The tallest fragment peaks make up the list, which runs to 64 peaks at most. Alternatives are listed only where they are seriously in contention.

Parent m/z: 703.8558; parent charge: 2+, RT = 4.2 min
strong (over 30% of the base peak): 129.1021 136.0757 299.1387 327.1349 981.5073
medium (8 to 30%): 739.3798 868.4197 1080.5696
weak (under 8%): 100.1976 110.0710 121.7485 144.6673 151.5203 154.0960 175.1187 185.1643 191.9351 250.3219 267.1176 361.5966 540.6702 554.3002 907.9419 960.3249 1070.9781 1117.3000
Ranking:
- YYVLEANHLER | 0.99
Mods: none
Elemental formula: C64H95N17O19
Monoisotopic mass: 1405.6990 Da
Mass error: -1.4 ppm
From protein: Bifunctional DNA-directed RNA polymerase subunit beta-beta' (rpoBC, O25806)
Position in protein: 2467-2477
Taxon: Helicobacter pylori
Measured neutral mass: 1405.697 Da
Order taken from the database: E5-A6, H8-E10
Peak identities: imm(H) = 110.0710, imm(Y) = 136.0757, y(1) = 175.1187, a(2) = 299.1387, b(2) = 327.1349, y(4) = 554.3002, b(6) = 739.3798, y(7) = 868.4197, y(8) = 981.5073, y(9) = 1080.5696

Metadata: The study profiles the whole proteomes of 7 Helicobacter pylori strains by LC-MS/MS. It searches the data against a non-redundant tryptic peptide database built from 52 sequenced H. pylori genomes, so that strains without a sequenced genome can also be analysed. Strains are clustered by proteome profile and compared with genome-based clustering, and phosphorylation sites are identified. Conditions of this sample: organism: Helicobacter pylori. The enzyme used for digestion was trypsin.